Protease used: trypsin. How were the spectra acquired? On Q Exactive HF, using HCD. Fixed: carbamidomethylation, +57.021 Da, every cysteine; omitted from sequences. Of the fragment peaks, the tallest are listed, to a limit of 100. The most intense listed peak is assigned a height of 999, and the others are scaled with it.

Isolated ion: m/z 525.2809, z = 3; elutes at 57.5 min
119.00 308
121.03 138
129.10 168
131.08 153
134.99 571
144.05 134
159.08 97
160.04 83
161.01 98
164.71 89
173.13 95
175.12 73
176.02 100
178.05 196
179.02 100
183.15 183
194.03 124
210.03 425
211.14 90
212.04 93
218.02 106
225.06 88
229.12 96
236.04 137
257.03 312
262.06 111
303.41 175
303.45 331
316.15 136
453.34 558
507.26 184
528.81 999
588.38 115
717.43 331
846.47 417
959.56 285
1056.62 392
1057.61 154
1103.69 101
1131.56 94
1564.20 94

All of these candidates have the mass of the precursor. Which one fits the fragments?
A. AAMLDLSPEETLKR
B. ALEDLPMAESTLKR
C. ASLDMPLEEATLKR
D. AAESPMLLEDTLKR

C

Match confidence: 99%
Ions assigned: 131.08 is a2; 159.08 is b2; 175.12 is y1; 316.15 is internal-SLD; 528.81 is y9++; 588.38 is y5; 717.43 is y6; 846.47 is y7; 959.56 is y8; 1056.62 is y9